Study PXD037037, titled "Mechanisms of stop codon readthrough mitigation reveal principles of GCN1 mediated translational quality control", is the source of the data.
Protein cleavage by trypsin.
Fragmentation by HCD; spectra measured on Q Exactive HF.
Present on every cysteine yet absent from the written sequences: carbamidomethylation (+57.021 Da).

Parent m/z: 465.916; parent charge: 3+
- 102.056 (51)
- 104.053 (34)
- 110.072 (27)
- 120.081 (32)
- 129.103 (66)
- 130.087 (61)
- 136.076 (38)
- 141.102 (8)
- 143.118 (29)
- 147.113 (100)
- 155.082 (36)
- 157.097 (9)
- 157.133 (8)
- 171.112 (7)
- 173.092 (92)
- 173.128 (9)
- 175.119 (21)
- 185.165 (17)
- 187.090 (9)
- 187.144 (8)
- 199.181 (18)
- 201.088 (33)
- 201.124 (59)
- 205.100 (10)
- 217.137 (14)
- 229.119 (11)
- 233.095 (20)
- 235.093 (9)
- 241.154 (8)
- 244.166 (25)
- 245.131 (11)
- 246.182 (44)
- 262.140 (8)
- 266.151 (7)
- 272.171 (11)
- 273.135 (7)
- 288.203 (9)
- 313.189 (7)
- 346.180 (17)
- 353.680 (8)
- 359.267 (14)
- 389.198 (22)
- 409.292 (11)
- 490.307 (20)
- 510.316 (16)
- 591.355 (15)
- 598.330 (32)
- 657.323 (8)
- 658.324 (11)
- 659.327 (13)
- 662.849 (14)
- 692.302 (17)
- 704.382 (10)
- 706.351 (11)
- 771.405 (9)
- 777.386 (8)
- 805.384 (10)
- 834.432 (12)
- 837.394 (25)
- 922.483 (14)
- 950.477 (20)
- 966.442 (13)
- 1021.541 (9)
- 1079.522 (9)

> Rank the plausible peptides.
AEYRDGLTMLVK
Conf.: 99%
Alternatives: n/a

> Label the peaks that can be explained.
y1: 147.113
a2: 173.092
y1-H2O: 129.103
y1-NH3: 130.087
imm E: 102.056
y2: 246.182
imm Y: 136.076
imm M: 104.053
b2: 201.088
y10²⁺: 598.330
y4: 490.307
b6: 692.302
LTM internal: 346.180
y5: 591.355
y11²⁺: 662.849
y3: 359.267
b7: 805.384
a7: 777.386